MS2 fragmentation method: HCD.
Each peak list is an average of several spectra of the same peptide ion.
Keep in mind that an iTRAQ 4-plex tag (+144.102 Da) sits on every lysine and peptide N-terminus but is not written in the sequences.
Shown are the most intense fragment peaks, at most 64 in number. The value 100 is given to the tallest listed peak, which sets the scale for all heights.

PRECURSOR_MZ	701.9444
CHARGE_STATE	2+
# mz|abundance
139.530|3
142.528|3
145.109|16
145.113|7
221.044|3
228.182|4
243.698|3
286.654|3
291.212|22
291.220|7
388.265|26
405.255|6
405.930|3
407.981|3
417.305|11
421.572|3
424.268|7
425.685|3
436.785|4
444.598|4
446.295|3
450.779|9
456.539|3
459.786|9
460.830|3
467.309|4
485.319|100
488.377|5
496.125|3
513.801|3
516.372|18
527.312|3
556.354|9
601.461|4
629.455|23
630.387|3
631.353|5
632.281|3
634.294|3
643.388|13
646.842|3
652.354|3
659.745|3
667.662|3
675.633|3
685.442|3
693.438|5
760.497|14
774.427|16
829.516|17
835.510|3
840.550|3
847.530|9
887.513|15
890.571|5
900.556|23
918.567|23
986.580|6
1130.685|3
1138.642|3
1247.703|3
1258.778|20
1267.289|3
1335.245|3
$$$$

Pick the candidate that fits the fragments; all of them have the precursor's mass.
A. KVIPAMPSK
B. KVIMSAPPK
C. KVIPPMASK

B

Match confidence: 0.99
Identified fragments:
m/z 485.319: y3
m/z 388.265: y2
m/z 900.556: b6-H2O
m/z 918.567: b6
m/z 629.455: b3
m/z 291.212: y1
m/z 516.372: b2
m/z 829.516: b5-H2O
m/z 774.427: y6
m/z 145.109: intact tag
m/z 887.513: y7
m/z 760.497: b4
m/z 643.388: y5
m/z 417.305: b1
m/z 556.354: y4
m/z 459.786: b6++
m/z 847.530: b5
m/z 450.779: b6-H2O++
m/z 424.268: b5++
m/z 986.580: y8
m/z 488.377: a2
m/z 890.571: a6
m/z 601.461: a3
m/z 467.309: y3-H2O